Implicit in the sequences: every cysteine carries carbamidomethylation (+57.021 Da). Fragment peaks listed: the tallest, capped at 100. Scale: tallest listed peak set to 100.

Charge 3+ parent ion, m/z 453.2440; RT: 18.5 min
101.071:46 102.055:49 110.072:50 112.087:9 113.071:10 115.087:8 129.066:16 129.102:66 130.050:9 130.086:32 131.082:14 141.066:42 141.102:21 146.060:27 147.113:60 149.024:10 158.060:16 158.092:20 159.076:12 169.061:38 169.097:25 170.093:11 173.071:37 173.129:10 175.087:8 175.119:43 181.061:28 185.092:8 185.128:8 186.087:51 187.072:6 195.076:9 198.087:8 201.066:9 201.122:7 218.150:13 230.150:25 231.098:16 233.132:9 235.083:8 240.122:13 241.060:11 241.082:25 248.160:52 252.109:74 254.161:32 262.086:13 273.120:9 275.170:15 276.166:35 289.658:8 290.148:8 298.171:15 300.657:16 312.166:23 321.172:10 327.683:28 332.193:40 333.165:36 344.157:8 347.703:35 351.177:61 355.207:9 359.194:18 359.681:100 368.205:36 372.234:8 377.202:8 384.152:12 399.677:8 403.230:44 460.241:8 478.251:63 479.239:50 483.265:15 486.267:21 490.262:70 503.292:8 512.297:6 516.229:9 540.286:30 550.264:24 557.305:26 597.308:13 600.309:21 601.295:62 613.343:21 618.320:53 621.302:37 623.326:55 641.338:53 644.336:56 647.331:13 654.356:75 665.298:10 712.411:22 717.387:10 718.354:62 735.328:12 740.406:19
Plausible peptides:
* RPTQGTVQSAGGAK (99%)
Elemental formula: C55H96N20O20
Calculated monoisotopic mass: 1356.7110 Da
Error: -0.6 ppm
Share of listed intensity explained: 39%
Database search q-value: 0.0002
Source protein: 20 kDa chaperonin, chloroplastic (D9Q98_007486, A0A9D4TLB1)
Taxon: Chlorella vulgaris
Peak identities: 147.113 -> y1 | 218.150 -> y2 | 275.170 -> y3 | 332.193 -> y4 | 403.230 -> y5 | 490.262 -> y6 | 618.320 -> y7 | 717.387 -> y8 | 359.194 -> y8^2+ | 254.161 -> b2 | 355.207 -> b3 | 483.265 -> b4 | 540.286 -> b5 | 641.338 -> b6 | 321.172 -> b6^2+ | 740.406 -> b7 | 478.251 -> b9^2+ | 129.102 -> y1-H2O | 130.086 -> y1-NH3 | 201.122 -> y2-NH3 | 600.309 -> y7-H2O | 601.295 -> y7-NH3 | 300.657 -> y7-H2O^2+ | 233.132 -> b4-H2O^2+ | 623.326 -> b6-H2O | 312.166 -> b6-H2O^2+ | 597.308 -> b13-H2O^2+ | 512.297 -> a5 | 613.343 -> a6 | 712.411 -> a7 | 186.087 -> internal AGG | 273.120 -> internal SAGG | 344.157 -> internal QSAG | 101.071 -> imm. Q | 112.087 -> imm. R-NH3

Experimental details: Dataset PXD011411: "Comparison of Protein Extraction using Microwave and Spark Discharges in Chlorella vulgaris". The sample originates from Chlorella vulgaris. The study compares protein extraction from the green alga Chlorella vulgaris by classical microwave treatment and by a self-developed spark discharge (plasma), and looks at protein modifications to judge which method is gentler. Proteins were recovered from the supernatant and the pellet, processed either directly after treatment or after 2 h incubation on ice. Pellets bead-homogenised in TRIS/NaCl/TCEP buffer with CHAPS rinse; acetone precipitation, TCEP reduction, iodoacetamide alkylation, trypsin digestion, C18 stage-tip desalting; nano-LC reversed-phase C18 245 min gradient on Q Exactive, DDA Top10 HCD, label-free. Recorded for this sample: material: whole cells; treatment: spark discharge; extract: pellet; time: directly processed. The proteins underwent trypsin digestion. Note that the data were acquired on Q Exactive with HCD fragmentation.